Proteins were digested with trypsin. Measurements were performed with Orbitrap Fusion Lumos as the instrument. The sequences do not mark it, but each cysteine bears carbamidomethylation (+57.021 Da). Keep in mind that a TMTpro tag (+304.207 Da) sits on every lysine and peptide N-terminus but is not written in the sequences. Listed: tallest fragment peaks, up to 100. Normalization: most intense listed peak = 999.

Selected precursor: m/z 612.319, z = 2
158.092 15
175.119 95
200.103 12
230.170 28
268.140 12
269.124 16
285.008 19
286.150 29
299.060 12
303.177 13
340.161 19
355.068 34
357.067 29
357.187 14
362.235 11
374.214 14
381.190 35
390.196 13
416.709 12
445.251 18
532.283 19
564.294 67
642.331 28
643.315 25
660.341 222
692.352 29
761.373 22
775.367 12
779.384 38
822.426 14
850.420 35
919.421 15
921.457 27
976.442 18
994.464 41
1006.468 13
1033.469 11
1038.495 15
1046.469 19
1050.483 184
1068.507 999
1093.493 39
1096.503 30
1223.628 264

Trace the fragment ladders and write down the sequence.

The precursor, m/z 612.319 with charge state 2+, has neutral mass 1222.623 Da.

Take water plus a proton (19.018) as the start and read the y series from the C-terminus:
y1 175.119: +156.101 = R
y2 303.177: +128.058 = Q
y3 374.214: +71.037 = A
y4 445.251: +71.037 = A
y5 532.283: +87.032 = S
y6 660.341: +128.058 = Q
y7 775.367: +115.026 = D
Gap from the last y ion to MH+: 448.26 = a mass that would fit G + S, after taking off the terminal +304.21

For the b series, read from the N-terminus and start from a proton (1.007):
b1 362.235: +361.228 = G with the terminal +304.21
b3 564.294: +202.059 = a mass that would fit A + M, or D + S
b4 692.352: +128.058 = Q
b5 779.384: +87.032 = S
b6 850.420: +71.036 = A
b7 921.457: +71.037 = A
From the last b ion to the whole peptide (MH+, less water): 284.16 = a mass that would fit Q + R

Between the cleavages of b 362.235 and y 775.367, by the precursor mass: 87.04 = S

Peptide match GSDQSAAQR; calc. mass 1222.623 Da.

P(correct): 0.99
Assigned peaks: y1 = 175.12; y2 = 303.18; y3 = 374.21; y4 = 445.25; y5 = 532.28; y6 = 660.34; y7 = 775.37; b1 = 362.24; b3 = 564.29; b4 = 692.35; b5 = 779.38; b6 = 850.42; b7 = 921.46; y1-NH3 = 158.09; y2-NH3 = 286.15; y3-NH3 = 357.19; y6-H2O = 642.33; y6-NH3 = 643.32; b5-H2O = 761.37; a6 = 822.43; prec = 1223.63